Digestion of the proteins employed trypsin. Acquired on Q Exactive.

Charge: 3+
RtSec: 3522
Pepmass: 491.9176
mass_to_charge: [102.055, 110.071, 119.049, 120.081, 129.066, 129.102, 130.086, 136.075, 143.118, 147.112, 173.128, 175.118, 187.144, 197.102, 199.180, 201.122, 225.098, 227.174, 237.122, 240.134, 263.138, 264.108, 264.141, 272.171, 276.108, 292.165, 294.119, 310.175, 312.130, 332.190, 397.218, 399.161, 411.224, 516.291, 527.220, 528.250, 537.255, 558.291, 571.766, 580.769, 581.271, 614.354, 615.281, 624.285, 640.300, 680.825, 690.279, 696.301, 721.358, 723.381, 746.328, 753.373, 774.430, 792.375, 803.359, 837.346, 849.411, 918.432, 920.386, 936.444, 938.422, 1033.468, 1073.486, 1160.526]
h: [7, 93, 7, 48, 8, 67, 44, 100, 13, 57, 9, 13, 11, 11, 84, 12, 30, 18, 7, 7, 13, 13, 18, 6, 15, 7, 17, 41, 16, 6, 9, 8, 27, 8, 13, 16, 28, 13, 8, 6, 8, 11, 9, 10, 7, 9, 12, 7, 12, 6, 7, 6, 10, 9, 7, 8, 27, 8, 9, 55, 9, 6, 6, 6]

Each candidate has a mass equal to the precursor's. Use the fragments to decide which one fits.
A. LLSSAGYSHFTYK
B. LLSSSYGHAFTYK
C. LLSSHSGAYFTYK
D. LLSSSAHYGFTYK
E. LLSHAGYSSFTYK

C, sequence LLSSHSGAYFTYK.

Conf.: 0.99
Peak assignments: 110.071 (immonium H), 120.081 (immonium F), 129.066 (int. GA), 129.102 (y1-H2O), 130.086 (y1-NH3), 136.075 (immonium Y), 147.112 (y1), 173.128 (int. LS-CO), 197.102 (int. SH-CO), 199.180 (a2), 201.122 (int. LS), 225.098 (int. SH), 227.174 (b2), 292.165 (y2-H2O), 294.119 (int. SSH-H2O), 310.175 (y2), 312.130 (int. SSH), 399.161 (int. SSHS), 411.224 (y3), 528.250 (y9-H2O^2), 537.255 (y9^2), 558.291 (y4), 571.766 (y10-H2O^2), 580.769 (y10^2), 581.271 (y10^2 iso1), 615.281 (y11-H2O^2), 624.285 (y11^2), 680.825 (y12^2), 721.358 (y5), 849.411 (y7), 918.432 (y8-H2O), 936.444 (y8), 1160.526 (y10)